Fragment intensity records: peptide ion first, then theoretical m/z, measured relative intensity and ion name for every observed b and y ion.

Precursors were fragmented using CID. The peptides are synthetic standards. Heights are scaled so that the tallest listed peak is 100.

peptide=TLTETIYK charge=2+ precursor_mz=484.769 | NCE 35
147.113	1	y1+
215.139	24	b2+
262.658	1	y4++
310.176	2	y2+
316.187	2	b3+
327.179	1	y5++
377.703	1	y6++
423.260	1	y3+
434.245	1	y7++
445.229	1	b4+
524.308	2	y4+
546.277	1	b5+
653.350	5	y5+
659.361	1	b6+
754.398	100	y6+
822.424	1	b7+
867.482	1	y7+

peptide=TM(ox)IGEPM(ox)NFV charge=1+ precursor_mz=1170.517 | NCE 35
362.174	1	b3+
379.198	1	y3+
419.196	1	b4+
526.233	1	y4+
548.238	2	b5+
623.286	100	y5+
645.291	1	b6+
752.328	2	y6+
792.327	6	b7+
809.350	8	y7+
906.370	10	b8+
922.434	24	y8+
1053.438	55	b9+
1069.469	2	y9+

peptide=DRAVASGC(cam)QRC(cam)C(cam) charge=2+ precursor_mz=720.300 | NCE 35
272.135	2	b2+
329.169	1	b7++
339.079	2	y2+
343.172	1	b3+
409.185	1	b8++
442.241	2	b4+
464.165	1	y7++
473.214	1	b9++
495.180	1	y3+
513.278	2	b5+
549.218	1	y9++
551.265	5	b10++
584.736	1	y10++
600.310	2	b6+
623.239	2	y4+
631.280	5	b11++
657.331	1	b7+
662.787	100	y11++
783.269	1	y5+
817.362	2	b8+
840.291	4	y6+
927.323	8	y7+
945.421	2	b9+
998.360	9	y8+
1097.428	3	y9+
1101.522	1	b10+
1168.466	6	y10+
1324.567	1	y11+

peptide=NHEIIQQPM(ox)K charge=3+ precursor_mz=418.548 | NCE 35
147.113	9	y1+
191.079	3	b3++
196.104	3	y3++
247.622	1	b4++
252.109	2	b2+
260.133	6	y4++
294.148	1	y2+
304.164	53	b5++
324.163	41	y5++
368.193	100	b6++
380.705	25	y6++
381.152	25	b3+
391.201	92	y3+
432.222	47	b7++
437.247	4	y7++
494.236	84	b4+
519.260	93	y4+
554.266	26	b9++
607.320	44	b5+
647.318	56	y5+
735.378	5	b6+
760.402	2	y6+
863.437	3	b7+
960.490	1	b8+

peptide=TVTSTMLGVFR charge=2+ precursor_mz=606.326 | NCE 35
175.119	1	y1+
201.123	16	b2+
296.184	1	y5++
302.171	8	b3+
322.187	29	y2+
389.203	3	b4+
412.228	1	y7++
421.256	14	y3+
478.277	70	y4+
490.251	5	b5+
506.268	21	y9++
555.802	2	y10++
591.361	38	y5+
621.291	9	b6+
722.402	24	y6+
734.375	16	b7+
791.397	6	b8+
823.449	19	y7+
890.465	12	b9+
910.482	20	y8+
1011.529	100	y9+
1037.534	4	b10+
1110.598	1	y10+

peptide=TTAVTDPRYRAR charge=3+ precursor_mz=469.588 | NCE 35
175.119	6	y1+
203.103	5	b2+
246.156	1	y2+
274.140	3	b3+
283.164	1	y4++
361.214	1	y5++
373.208	4	b4+
402.257	8	y3+
409.741	100	y6++
474.256	1	b5+
503.254	1	b9++
517.778	9	y8++
565.320	2	y4+
567.312	16	y9++
581.304	1	b10++
589.283	10	b6+
602.831	45	y10++
653.355	5	y11++
686.336	1	b7+
721.422	1	y5+
842.437	1	b8+

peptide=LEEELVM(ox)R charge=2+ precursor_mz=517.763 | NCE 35
175.119	6	y1+
243.134	32	b2+
322.154	16	y2+
332.178	1	y5++
372.177	11	b3+
396.700	5	y6++
421.223	24	y3+
461.221	6	y7++
501.219	19	b4+
534.307	16	y4+
614.303	11	b5+
663.349	22	y5+
713.372	7	b6+
792.392	100	y6+
860.407	6	b7+
921.435	5	y7+

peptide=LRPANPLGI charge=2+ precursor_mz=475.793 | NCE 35
189.123	21	y2+
270.192	27	b2+
276.666	1	b5++
302.207	1	y3+
325.193	62	b6++
367.245	1	b3+
381.735	79	b7++
399.260	42	y4+
410.245	100	b8++
419.251	2	y8++
438.282	4	b4+
513.303	4	y5+
552.325	72	b5+
584.340	1	y6+
649.378	1	b6+
681.393	42	y7+
762.462	61	b7+
819.484	20	b8+
837.494	1	y8+

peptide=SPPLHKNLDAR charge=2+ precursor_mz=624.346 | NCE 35
175.119	1	y1+
185.092	1	b2+
246.156	66	y2+
282.145	3	b3+
330.695	1	b6++
361.183	2	y3+
387.716	1	b7++
395.229	5	b4+
427.236	6	y7++
444.259	1	b8++
474.267	3	y4+
483.778	1	y8++
532.288	41	b5+
532.304	41	y9++
537.291	1	b10++
580.830	20	y10++
588.310	18	y5+
660.383	9	b6+
716.405	17	y6+
774.426	11	b7+
853.464	20	y7+
887.510	2	b8+
966.548	20	y8+
1002.537	100	b9+
1063.601	25	y9+
1073.574	3	b10+

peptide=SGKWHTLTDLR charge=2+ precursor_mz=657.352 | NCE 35
273.156	4	b3+
288.203	92	y2+
349.174	1	b6++
403.230	3	y3+
428.238	1	y7++
456.240	1	b8++
459.235	20	b4+
504.278	5	y4+
521.277	6	y8++
570.296	1	b10++
585.325	10	y9++
596.294	14	b5+
613.836	3	y10++
617.362	11	y5+
697.342	4	b6+
718.409	22	y6+
810.426	6	b7+
855.468	41	y7+
911.473	3	b8+
1026.500	100	b9+
1041.548	22	y8+
1139.584	3	b10+
1169.643	1	y9+

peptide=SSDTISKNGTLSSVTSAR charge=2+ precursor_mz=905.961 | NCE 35
290.098	1	b3+
333.188	3	y3+
391.146	7	b4+
434.236	12	y4+
445.714	1	b9++
461.254	1	y9++
496.238	1	b10++
504.230	6	b5+
533.304	5	y5+
591.262	4	b6+
596.296	1	b12++
610.833	6	y12++
620.336	13	y6+
654.349	16	y13++
689.346	1	b14++
707.368	28	y7+
710.891	7	y14++
719.357	7	b7+
739.870	1	b15++
761.415	38	y15++
783.386	1	b16++
818.905	6	b17++
818.929	6	y16++
820.452	20	y8+
833.400	15	b8+
862.445	3	y17++
890.421	5	b9+
921.500	13	y9+
978.521	48	y10+
991.469	3	b10+
1092.564	100	y11+
1104.553	3	b11+
1191.585	2	b12+
1220.659	25	y12+
1278.617	1	b13+
1307.691	57	y13+
1377.686	3	b14+
1420.775	3	y14+
1478.733	2	b15+
1521.823	1	y15+
1565.765	1	b16+
1636.802	2	b17+
1636.850	2	y16+